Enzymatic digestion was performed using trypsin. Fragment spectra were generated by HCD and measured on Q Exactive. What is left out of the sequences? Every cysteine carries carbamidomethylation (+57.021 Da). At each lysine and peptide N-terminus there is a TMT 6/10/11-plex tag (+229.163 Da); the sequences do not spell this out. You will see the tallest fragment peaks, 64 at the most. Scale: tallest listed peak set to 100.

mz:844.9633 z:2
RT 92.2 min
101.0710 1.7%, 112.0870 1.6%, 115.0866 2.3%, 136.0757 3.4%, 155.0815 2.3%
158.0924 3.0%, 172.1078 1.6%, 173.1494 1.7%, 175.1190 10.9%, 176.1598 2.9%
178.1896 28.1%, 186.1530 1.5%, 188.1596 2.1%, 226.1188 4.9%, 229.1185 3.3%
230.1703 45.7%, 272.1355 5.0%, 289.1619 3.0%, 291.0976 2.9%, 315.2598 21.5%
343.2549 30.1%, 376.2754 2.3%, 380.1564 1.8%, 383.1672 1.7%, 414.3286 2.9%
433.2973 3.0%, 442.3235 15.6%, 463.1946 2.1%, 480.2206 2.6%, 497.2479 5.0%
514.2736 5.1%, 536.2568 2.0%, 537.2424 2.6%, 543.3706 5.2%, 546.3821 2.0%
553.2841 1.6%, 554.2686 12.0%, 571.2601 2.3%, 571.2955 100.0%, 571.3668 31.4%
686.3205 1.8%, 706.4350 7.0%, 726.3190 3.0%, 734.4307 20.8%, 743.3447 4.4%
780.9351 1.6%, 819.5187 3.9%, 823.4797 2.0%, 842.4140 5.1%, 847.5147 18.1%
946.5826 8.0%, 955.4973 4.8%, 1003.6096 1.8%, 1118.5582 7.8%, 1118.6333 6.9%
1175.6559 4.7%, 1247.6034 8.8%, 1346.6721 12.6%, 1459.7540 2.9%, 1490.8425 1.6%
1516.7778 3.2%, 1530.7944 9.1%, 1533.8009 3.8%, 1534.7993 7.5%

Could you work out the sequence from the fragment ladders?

Converting the precursor at m/z 844.9633 (2+) to neutral mass gives 1687.912 Da.

We read the y series from the C-terminus, starting from water plus a proton (19.018):
y1 175.1190: +156.1012 = R
y2 289.1619: +114.0429 = N
y4 514.2736: +225.1117 = a gap that may be P + Q (this step gives no order)
y5 571.2955: +57.0219 = G
y6 686.3205: +115.0250 = D
y7 743.3447: +57.0242 = G
y8 842.4140: +99.0693 = V
y9 955.4973: +113.0833 = L/I
y10 1118.5582: +163.0609 = Y
y11 1247.6034: +129.0452 = E
y12 1346.6721: +99.0687 = V
Difference between MH+ and the last y ion: 342.25 = L/I with the terminal +229.16

The b series goes from the N-terminus, and its starting value is a proton (1.007):
b1 343.2549: +342.2476 = L/I with the terminal +229.16
b2 442.3235: +99.0686 = V
b3 571.3668: +129.0433 = E
b4 734.4307: +163.0639 = Y
b5 847.5147: +113.0840 = L/I
b6 946.5826: +99.0679 = V
b7 1003.6096: +57.0270 = G
b8 1118.6333: +115.0237 = D
b9 1175.6559: +57.0226 = G

Reading, N- to C-terminus: LVEYLVGDG(225.1117 Da)NR (unresolved stretches are given as masses). Leu and Ile weigh the same, so both are written L.

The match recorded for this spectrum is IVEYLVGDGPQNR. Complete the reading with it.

225.1117 = PQ (calculated 225.111)
Its calculated mass is 1687.910 Da, and the precursor gives 1687.912.

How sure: near certain
What each peak is:
175.1190: y(1)
289.1619: y(2)
514.2736: y(4)
571.2955: y(5)
686.3205: y(6)
743.3447: y(7)
842.4140: y(8)
955.4973: y(9)
1118.5582: y(10)
1247.6034: y(11)
1346.6721: y(12)
343.2549: b(1)
442.3235: b(2)
571.3668: b(3)
734.4307: b(4)
847.5147: b(5)
946.5826: b(6)
1003.6096: b(7)
1118.6333: b(8)
1175.6559: b(9)
158.0924: y(1)-17
272.1355: y(2)-17
497.2479: y(4)-17
554.2686: y(5)-17
726.3190: y(7)-17
315.2598: a(1)
414.3286: a(2)
543.3706: a(3)
706.4350: a(4)
819.5187: a(5)
155.0815: int GP
226.1188: int PQ
229.1185: int VE
101.0710: Imm-Q
112.0870: Imm-R-17
136.0757: Imm-Y
230.1703: cleaved tag